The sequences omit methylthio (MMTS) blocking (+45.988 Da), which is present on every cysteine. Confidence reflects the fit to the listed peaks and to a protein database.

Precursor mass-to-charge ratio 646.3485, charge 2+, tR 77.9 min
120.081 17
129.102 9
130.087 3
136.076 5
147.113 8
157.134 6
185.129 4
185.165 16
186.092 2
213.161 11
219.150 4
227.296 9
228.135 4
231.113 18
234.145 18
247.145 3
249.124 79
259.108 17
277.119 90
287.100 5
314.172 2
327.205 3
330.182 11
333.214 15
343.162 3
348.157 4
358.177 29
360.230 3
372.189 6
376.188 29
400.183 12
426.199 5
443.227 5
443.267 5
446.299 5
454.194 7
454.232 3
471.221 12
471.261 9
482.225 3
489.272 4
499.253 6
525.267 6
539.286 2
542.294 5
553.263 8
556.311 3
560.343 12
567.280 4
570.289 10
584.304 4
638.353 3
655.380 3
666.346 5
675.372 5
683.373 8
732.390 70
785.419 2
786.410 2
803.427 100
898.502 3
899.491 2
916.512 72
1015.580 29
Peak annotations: 147.113 = y1 +K; 234.145 = y2 +S; 333.214 = y3 +V; 446.299 = y4 +L; 560.343 = y5 +N; 675.372 = y6 +D; 732.390 = y7 +G; 803.427 = y8 +A; 916.512 = y9 +L; 1015.580 = y10 +V; 277.119 = b2 +EF; 376.188 = b3 +V; 489.272 = b4 +L; 129.102 = y1-H2O; 130.087 = y1-NH3; 785.419 = y8-H2O; 898.502 = y9-H2O; 899.491 = y9-NH3; 259.108 = b2-H2O; 358.177 = b3-H2O; 471.261 = b4-H2O; 542.294 = b5-H2O; 249.124 = a2; 157.134 = LA-CO internal; 185.129 = LA internal; 185.165 = VL-CO internal; 213.161 = VL internal; 219.150 = FV-CO internal; 228.135 = NL internal; 247.145 = FV internal; 287.100 = GDN internal; 327.205 = NLV internal; 343.162 = DNL internal; 360.230 = FVL internal; 400.183 = GDNL internal; 120.081 = immonium F
Candidate: EFVLAGDNLVSK (near certain)
PTMs: none; Chemical formula: C58H94N14O19; Error: +0.4 ppm; Matched intensity: 81%; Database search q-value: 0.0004; Termini: one end was not made by the enzyme; Residues the ladder does not order: E1-F2

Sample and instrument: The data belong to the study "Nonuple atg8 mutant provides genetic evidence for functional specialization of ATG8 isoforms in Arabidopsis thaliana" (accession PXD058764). Organism: Arabidopsis thaliana. The study tests whether the nine ATG8 isoforms of Arabidopsis thaliana have specialised functions, using a nonuple atg8 mutant complemented with single isoforms. Proximity labelling proteomics (TurboID fused to ATG8A or ATG8H, with TurboID alone as control) in seedlings under nitrogen starvation or control medium identifies isoform-specific interactors. Experimental condition: strain: Col-0; material: seedlings, 7-day-old; extract: streptavidin pull-down of biotinylated proteins, on-bead trypsin digest. Proteins were subjected to digestion with trypsin. Spectra from Orbitrap Exploris 480, fragmentation method HCD.